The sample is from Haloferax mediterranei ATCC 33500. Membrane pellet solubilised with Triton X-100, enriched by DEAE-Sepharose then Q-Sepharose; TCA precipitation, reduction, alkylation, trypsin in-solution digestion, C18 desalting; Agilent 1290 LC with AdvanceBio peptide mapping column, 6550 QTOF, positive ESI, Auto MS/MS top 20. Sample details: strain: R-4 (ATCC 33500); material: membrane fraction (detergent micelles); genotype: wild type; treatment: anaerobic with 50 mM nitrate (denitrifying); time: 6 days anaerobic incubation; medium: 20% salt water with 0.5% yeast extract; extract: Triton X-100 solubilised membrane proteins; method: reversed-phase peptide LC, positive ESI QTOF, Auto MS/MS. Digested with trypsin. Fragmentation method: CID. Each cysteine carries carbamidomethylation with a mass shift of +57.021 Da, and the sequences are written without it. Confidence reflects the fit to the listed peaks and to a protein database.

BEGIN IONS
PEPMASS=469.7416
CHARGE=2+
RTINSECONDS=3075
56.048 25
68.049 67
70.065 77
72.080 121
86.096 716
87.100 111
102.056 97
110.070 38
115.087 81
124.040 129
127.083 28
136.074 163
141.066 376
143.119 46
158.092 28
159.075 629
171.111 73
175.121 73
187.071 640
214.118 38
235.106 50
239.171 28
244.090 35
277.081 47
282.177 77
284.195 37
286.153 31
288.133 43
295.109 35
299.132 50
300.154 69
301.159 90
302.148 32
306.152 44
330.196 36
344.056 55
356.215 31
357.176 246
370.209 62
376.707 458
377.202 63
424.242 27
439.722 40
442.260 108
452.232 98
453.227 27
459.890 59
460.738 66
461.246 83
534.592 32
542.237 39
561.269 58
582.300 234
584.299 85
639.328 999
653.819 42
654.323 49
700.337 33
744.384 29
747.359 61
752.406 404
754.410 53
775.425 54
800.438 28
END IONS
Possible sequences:
1) GELGIYMR, probable, 95%
PTMs: none
Share of listed intensity explained: 65%
Protein match: NADH dehydrogenase, subunit CD (Ubiquinone) (nuoCD, I3R386)
Location: 499-506
Assigned peaks: y1 175.121 | y4 582.300 | y5 639.328 | y6 752.406 | y6²⁺ 376.707 | b2 187.071 | b3 300.154 | b4 357.176 | y1-NH3 158.092 | a2 159.075 | prec-H2O²⁺ 460.738 | internal LG-CO 143.119 | internal LG 171.111 | internal LGI 284.195 | internal YM 295.109 | immonium L/I 86.096 | immonium E 102.056 | immonium Y 136.074 | immonium L/I isotope 87.100